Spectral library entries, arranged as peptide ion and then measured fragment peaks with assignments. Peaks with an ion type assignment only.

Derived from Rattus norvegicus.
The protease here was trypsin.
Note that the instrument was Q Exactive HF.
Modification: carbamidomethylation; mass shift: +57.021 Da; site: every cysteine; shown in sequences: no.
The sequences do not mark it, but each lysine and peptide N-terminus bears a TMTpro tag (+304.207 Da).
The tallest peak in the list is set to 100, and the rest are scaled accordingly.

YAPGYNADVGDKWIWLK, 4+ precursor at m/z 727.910
136.076 41 imm(Y)
155.082 4 internal PG
159.092 36 imm(W)
186.087 8 internal NA
272.176 11 internal WI-CO
278.114 5 internal YN
300.171 5 internal WI
301.114 5 internal NAD
305.215 16 intact tag
432.188 14 internal PGYN
440.283 6 a1
451.320 64 y1
468.278 26 b1
503.225 4 internal PGYNA
511.321 4 a2
539.315 100 b2
548.337 4 internal DK
564.404 46 y2
605.358 29 internal GDK
618.252 19 internal PGYNAD
693.390 58 b4
704.426 9 internal VGDK
732.473 3 y3-H2O
733.456 5 y3-NH3
750.484 77 y3
791.437 12 internal GDKW
828.456 13 a5
856.453 44 b5
863.568 15 y4
970.496 16 b6
1041.533 25 b7
1049.648 6 y5
1139.535 9 b8-NH3
1156.560 25 b8
1255.630 3 b9
1427.681 5 b11
1481.951 10 y6
1596.978 4 y7
1653.998 27 y8
1859.979 38 b12
1868.093 11 y10
1939.128 4 y11
2028.034 3 b13-H2O
2053.174 3 y12
2131.145 3 a14
2159.143 8 b14
Match probability: 0.99